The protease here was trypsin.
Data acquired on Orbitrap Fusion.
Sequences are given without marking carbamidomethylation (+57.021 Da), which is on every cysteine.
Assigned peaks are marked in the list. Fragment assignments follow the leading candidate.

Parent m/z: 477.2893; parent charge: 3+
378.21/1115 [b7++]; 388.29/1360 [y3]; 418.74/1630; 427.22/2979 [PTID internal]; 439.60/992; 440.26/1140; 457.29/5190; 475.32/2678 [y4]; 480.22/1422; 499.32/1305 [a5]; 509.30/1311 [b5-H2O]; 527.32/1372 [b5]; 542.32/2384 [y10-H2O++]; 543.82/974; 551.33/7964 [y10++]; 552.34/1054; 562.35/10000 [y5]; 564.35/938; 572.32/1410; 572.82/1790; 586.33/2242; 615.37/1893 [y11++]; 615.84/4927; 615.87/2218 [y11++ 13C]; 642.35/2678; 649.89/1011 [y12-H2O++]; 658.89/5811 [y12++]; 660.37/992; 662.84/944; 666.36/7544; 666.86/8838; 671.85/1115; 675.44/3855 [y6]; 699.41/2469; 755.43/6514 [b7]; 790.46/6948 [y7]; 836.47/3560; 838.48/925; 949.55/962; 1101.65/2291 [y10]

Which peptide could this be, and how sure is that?
ISKPTIDISSLKK - 99%

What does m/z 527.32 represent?
m/z: 527.32 | Ion: b5 | Description: the first 5 residues (ISKPT), charge 1+

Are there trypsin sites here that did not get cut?
Missed after K12; count 1.

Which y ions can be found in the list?
y3, y4, y5, y6, y7, y10, y11 and y12.

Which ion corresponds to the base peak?
Identity of m/z 562.35: y5 - the last 5 residues (SSLKK), charge 1+.